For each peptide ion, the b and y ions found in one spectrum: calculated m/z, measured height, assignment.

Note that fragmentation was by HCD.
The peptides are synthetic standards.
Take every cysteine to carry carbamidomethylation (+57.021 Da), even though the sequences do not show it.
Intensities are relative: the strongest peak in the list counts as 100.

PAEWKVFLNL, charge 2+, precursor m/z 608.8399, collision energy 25
132.102	17	y1+
169.097	97	b2+
246.145	100	y2+
298.140	70	b3+
359.229	24	y3+
484.219	30	b4+
486.271	20	b8++
506.297	27	y4+
524.795	4	y8++
543.293	72	b9++
560.313	3	y9++
605.366	13	y5+
612.314	18	b5+
711.382	39	b6+
733.461	30	y6+
858.451	35	b7+
919.540	59	y7+
971.535	87	b8+
1048.583	100	y8+
1085.578	13	b9+
1119.620	51	y9+

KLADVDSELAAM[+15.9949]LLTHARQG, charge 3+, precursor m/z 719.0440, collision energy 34
204.098	5	y2+
242.186	17	b2+
284.651	20	y5++
313.223	11	b3+
335.175	14	y6++
360.199	21	y3+
391.717	11	y7++
428.250	14	b4+
429.714	6	b8++
431.236	45	y4+
448.259	8	y8++
486.256	17	b9++
521.777	32	y9++
527.319	9	b5+
557.295	27	y10++
568.295	56	y5+
592.814	9	y11++
630.811	8	b12++
642.346	11	b6+
649.356	6	y12++
669.343	100	y6+
687.353	3	b13++
713.877	3	y13++
729.378	5	b7+
757.393	8	y14++
782.427	55	y7+
814.907	9	y15++
858.420	32	b8+
864.441	6	y16++
895.511	32	y8+
921.954	5	y17++
957.473	18	y18++
971.504	17	b9+
1014.015	8	y19++
1042.546	21	y9+
1113.583	23	y10+
1184.620	9	y11+
1260.614	3	b12+
1297.704	3	y12+

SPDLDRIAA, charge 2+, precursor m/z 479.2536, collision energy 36
161.092	5	y2+
185.092	24	b2+
300.119	17	b3+
342.669	6	b6++
430.277	21	y4+
435.738	18	y8++
545.304	30	y5+
658.388	55	y6+
684.331	11	b6+
773.415	100	y7+
797.415	1	b7+
870.468	7	y8+

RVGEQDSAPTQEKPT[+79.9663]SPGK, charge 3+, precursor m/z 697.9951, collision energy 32
147.113	6	y1+
204.134	4	y2+
256.177	2	b2+
285.653	2	b5++
301.187	23	y3+
343.167	4	b6++
386.683	6	b7++
388.219	8	y4+
397.694	2	y7++
422.201	4	b8++
442.241	7	b4+
521.252	2	b10++
570.299	7	b5+
625.295	11	y11++
649.802	3	b12++
666.286	5	y6+
685.326	21	b6+
762.376	2	b14++
772.358	26	b7+
794.381	5	y7+
843.396	100	b8+
923.423	5	y8+
1041.496	10	b10+
1169.555	7	b11+
1249.582	6	y11+
1298.597	11	b12+

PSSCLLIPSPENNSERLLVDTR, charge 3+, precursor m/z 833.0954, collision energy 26
185.092	2	b2+
272.124	1	b3+
276.167	23	y2+
432.155	4	b4+
545.239	7	b5+
658.323	17	b6+
658.849	2	y11++
771.407	16	b7+
771.897	2	y13++
815.413	2	y14++
863.940	100	y15++
920.482	21	y16++
977.024	16	y17++
1033.566	5	y18++
1111.560	4	b20++
1113.581	3	y19++
1157.097	4	y20++
1200.613	2	y21++

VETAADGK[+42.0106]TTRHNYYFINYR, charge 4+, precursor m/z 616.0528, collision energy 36
175.119	25	y1+
229.118	78	b2+
330.166	3	b3+
338.182	5	y2+
452.225	29	y3+
565.309	32	y4+
625.648	5	y14+++
663.990	4	y15+++
711.348	5	y17+++
712.378	78	y5+
723.357	11	y10++
773.881	18	y11++
824.405	53	y12++
875.441	56	y6+
909.458	19	y13++
937.968	100	y14++
995.482	65	y15++
1031.000	73	y16++
1038.504	27	y7+
1066.519	28	y17++
1152.547	13	y8+
1289.606	9	y9+